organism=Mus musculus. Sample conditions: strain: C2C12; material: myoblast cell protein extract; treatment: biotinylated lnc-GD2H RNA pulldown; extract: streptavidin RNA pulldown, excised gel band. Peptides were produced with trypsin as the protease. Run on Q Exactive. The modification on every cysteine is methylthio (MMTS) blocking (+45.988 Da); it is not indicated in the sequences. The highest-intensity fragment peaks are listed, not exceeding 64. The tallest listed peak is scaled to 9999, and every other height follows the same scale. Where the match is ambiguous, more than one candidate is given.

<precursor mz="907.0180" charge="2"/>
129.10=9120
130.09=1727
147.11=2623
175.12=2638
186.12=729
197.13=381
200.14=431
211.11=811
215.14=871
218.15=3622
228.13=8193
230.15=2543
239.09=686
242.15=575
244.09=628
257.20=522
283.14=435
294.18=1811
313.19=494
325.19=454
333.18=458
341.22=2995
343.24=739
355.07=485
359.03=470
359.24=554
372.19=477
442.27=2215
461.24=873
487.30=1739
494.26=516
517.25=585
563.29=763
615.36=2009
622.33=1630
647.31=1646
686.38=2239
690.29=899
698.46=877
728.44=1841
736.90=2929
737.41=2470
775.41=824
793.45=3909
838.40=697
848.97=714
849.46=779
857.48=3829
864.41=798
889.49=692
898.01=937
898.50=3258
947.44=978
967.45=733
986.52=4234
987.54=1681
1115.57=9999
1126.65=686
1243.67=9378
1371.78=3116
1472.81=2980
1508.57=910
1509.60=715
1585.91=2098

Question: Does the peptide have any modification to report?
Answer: None.

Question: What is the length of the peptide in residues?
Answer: 16 amino acid residues.

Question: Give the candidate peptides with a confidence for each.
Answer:
#1 VQLTKKEEELQGALAR	very strong

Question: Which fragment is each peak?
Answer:
- y1, 175.12
- internal-LT-H2O, 197.13
- a2, 200.14
- b2-NH3, 211.11
- internal-LT, 215.14
- b2, 228.13
- internal-TK, 230.15
- internal-QL, 242.15
- internal-KK, 257.20
- internal-GALA, 313.19
- b3, 341.22
- internal-LTK, 343.24
- y3, 359.24
- b4, 442.27
- y5, 487.30
- y6, 615.36
- y11 2+, 622.33
- y12 2+, 686.38
- b6, 698.46
- y7, 728.44
- y13 2+, 736.90
- y14 2+, 793.45
- y15-NH3 2+, 848.97
- y8, 857.48
- p-H2O 2+, 898.01
- p-NH3 2+, 898.50
- y9, 986.52
- y10, 1115.57
- y11, 1243.67
- y12, 1371.78
- y13, 1472.81
- y14, 1585.91

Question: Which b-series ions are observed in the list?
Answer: b2, b3, b4 and b6.

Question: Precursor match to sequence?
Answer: Compared with the calculated m/z (907.0125), the error amounts to +6.0 ppm.

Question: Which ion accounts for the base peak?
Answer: The signal at m/z 1115.57 corresponds to y10, namely the last 10 residues (EEELQGALAR), charge 1+.

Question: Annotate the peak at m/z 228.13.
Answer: The annotation at m/z 228.13 is b2, which stands for the first 2 residues (VQ), charge 1+.